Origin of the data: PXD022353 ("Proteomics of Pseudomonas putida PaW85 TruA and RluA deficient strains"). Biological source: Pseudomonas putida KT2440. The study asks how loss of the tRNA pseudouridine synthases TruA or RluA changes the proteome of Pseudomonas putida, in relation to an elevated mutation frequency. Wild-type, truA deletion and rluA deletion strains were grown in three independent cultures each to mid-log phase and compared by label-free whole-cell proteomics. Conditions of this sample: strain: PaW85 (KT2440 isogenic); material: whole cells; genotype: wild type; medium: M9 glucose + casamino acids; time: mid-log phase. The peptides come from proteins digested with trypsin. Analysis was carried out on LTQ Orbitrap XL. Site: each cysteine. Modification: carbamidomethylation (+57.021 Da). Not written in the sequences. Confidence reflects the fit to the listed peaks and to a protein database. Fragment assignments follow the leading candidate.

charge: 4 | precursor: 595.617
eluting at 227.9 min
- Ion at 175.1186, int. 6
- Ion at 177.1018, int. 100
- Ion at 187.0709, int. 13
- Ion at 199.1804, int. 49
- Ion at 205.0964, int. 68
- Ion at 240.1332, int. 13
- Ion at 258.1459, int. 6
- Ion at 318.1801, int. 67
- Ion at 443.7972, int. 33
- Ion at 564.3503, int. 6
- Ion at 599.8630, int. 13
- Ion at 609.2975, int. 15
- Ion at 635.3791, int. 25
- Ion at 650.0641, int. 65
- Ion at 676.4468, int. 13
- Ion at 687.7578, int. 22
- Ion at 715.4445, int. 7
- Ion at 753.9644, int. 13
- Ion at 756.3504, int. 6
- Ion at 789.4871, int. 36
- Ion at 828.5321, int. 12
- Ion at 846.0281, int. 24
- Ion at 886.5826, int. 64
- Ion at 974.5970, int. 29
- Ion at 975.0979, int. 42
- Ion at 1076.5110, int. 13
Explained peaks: 676.4468 is y5, 886.5826 is y7, 443.7972 is y7^2, 753.9644 is y12^2, 789.4871 is y13^2, 846.0281 is y14^2, 564.3503 is y14^3, 974.5970 is y17^2, 650.0641 is y17^3, 687.7578 is y18^3, 205.0964 is b2, 318.1801 is b3, 177.1018 is a2, 240.1332 is IGS-18 internal, 258.1459 is IGS internal, 975.0979 is y17^2 iso1
Candidates, best first:
1. GFLIGSIIAHQLNKPLILFRK with an M+1 precursor	probable, 90%
Modified residues: none
Calculated monoisotopic mass: 2377.4362 Da
Bond coverage: 8 of 20
Stretches of unproven order: G1-F2, G5-I7, H10-K14, P15-L16, I17-K21